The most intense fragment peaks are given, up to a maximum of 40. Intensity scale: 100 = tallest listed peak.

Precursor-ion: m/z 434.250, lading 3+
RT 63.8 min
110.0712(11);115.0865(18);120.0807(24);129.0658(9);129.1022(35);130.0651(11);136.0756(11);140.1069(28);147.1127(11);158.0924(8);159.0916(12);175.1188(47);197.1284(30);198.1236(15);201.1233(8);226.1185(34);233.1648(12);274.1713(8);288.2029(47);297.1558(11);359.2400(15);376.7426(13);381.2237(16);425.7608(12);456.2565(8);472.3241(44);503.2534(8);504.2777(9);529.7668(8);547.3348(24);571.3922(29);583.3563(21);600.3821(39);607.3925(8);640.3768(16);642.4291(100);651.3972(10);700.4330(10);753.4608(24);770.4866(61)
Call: EKGTWVQLK[Propionyl]R 0.40
Matched peaks: 175.1188: y1; 359.2400: y2; 472.3241: y3; 600.3821: y4; 158.0924: y1-NH3; 583.3563: y4-NH3; 297.1558: b3-H2O; 159.0916: Imm-W

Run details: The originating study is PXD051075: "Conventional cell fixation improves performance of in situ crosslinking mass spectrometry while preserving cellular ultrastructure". Species listed for the study: Escherichia coli and Homo sapiens. Sample conditions: strain: A549; material: cells; treatment: 4% formaldehyde fixation; dose: 1 mM labeling reagent; time: 30 min labeling; medium: Ham's F-12K with 10% FBS. For digestion, trypsin was used. Recorded with HCD fragmentation (instrument: Orbitrap Eclipse).